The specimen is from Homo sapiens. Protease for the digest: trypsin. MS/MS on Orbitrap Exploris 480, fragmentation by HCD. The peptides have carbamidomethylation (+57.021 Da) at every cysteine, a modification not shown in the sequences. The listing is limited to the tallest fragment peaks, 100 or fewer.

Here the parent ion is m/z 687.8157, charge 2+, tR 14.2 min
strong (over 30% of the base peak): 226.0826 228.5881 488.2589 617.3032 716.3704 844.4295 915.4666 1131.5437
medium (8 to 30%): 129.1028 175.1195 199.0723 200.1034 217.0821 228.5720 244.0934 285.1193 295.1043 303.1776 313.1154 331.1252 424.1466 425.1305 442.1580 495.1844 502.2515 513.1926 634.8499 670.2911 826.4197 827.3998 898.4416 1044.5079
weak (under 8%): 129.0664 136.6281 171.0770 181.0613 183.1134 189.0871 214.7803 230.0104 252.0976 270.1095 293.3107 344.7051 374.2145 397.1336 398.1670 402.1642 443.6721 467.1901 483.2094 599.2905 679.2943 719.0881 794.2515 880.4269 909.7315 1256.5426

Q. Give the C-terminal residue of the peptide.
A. Arginine, R.

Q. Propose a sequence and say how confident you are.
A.
- ENSEAQVENAQR, probability 0.99

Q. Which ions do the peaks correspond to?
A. {"175.1195": "y1", "189.0871": "int SE-CO", "199.0723": "int SE-H2O", "200.1034": "int AQ", "217.0821": "int SE", "226.0826": "b2-H2O", "244.0934": "b2", "303.1776": "y2", "313.1154": "b3-H2O", "331.1252": "b3", "374.2145": "y3", "402.1642": "int NSEA", "442.1580": "b4-H2O", "488.2589": "y4", "513.1926": "b5-H2O", "599.2905": "y5-H2O", "617.3032": "y5", "716.3704": "y6", "826.4197": "y7-H2O", "827.3998": "y7-NH3", "844.4295": "y7", "898.4416": "y8-NH3", "915.4666": "y8", "1044.5079": "y9", "1131.5437": "y10"}